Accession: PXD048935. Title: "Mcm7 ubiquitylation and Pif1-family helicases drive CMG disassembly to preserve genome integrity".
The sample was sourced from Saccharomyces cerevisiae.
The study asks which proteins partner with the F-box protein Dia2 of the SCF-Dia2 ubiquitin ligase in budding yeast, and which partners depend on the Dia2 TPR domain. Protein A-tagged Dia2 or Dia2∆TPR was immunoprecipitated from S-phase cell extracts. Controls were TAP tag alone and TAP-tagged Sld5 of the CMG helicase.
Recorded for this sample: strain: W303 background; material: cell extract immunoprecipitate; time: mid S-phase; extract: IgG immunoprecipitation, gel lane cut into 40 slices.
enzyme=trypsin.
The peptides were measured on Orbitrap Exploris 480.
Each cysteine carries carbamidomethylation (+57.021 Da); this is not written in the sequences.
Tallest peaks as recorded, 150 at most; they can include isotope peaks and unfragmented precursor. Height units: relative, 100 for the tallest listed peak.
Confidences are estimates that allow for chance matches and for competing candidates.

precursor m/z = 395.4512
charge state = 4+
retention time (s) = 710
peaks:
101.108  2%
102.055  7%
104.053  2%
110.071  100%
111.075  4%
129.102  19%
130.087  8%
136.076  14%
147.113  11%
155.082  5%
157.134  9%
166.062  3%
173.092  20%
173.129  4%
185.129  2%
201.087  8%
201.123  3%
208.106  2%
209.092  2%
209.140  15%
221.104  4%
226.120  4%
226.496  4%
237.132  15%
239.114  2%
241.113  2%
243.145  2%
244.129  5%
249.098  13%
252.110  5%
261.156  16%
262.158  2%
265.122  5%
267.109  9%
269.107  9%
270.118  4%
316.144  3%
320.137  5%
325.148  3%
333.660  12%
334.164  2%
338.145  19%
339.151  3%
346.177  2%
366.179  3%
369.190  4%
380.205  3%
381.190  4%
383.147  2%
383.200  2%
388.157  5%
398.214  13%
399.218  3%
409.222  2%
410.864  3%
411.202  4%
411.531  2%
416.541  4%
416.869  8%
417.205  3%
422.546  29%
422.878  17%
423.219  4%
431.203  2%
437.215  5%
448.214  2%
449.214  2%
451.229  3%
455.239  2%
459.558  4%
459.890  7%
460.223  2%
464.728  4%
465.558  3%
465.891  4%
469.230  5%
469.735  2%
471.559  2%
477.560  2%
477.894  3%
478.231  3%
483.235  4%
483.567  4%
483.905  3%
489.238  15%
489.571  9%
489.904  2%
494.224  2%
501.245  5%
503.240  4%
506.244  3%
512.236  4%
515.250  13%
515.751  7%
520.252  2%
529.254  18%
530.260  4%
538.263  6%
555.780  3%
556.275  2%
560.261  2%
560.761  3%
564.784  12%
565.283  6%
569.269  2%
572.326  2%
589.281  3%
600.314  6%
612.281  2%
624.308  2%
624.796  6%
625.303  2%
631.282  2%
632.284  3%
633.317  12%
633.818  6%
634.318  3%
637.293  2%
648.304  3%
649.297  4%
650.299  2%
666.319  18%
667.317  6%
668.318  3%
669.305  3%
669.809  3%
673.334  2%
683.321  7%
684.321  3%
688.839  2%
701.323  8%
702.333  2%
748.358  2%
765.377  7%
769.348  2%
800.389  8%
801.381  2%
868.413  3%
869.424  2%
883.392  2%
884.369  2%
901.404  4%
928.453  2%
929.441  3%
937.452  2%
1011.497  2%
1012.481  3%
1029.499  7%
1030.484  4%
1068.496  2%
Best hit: LAEHVTYVHMHNK
Probability correct: 99%
Mods: none | Molecular formula: C70H107N21O19S | Calculated mass: 1577.7773 Da | Mass error: -1.0 ppm | Explained intensity: 70% | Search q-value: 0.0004 | Species: Saccharomyces cerevisiae | Measured neutral mass: 1577.776 Da | Residues the ladder does not order: none
Interpreted peaks:
Imm-K: 101.108
Imm-E: 102.055
Imm-M: 104.053
Imm-H: 110.071
Imm-H isotope: 111.075
y1-H2O: 129.102
y1-NH3: 130.087
Imm-Y: 136.076
y1: 147.113
a2: 157.134
int AE-CO: 173.092
int VT-CO: 173.129
b2: 185.129
int AE: 201.087
int VT: 201.123
b4 2+: 226.120
int EH-CO: 239.114
int HM-CO: 241.113
y2-H2O: 243.145
y2-NH3: 244.129
int EH-H2O: 249.098
int HN: 252.110
y2: 261.156
y2 isotope: 262.158
int EH: 267.109
int HM: 269.107
int AEH-H2O: 320.137
y5-NH3 2+: 325.148
y5 2+: 333.660
y5 2+ isotope: 334.164
int AEH: 338.145
int AEH isotope: 339.151
int EHV: 366.179
y3-H2O: 380.205
y3-NH3: 381.190
y6 2+: 383.200
y3: 398.214
y3 isotope: 399.218
y10 3+: 422.546
y10 3+ isotope: 422.878
int AEHV: 437.215
b4: 451.229
y7 2+: 464.728
y11 3+: 465.558
y11 3+ isotope: 465.891
y12 3+: 489.238
y12 3+ isotope: 489.571
y12 3+ 2nd isotope: 489.904
int HVTY: 501.245
y8-H2O 2+: 506.244
y4-NH3: 512.236
y8 2+: 515.250
y8 2+ isotope: 515.751
y4: 529.254
y4 isotope: 530.260
y9-H2O 2+: 555.780
y9-NH3 2+: 556.275
y9 2+: 564.784
y9 2+ isotope: 565.283
y10-H2O 2+: 624.308
y10-NH3 2+: 624.796
y10-NH3 2+ isotope: 625.303
y10 2+: 633.317
y10 2+ isotope: 633.818
y10 2+ 2nd isotope: 634.318
y5-NH3: 649.297
y5-NH3 isotope: 650.299
y5: 666.319
y5 isotope: 667.317
y5 2nd isotope: 668.318
y11-H2O 2+: 688.839
y6-NH3: 748.358
y6: 765.377
y7: 928.453
y8-H2O: 1011.497
y8-NH3: 1012.481
y8: 1029.499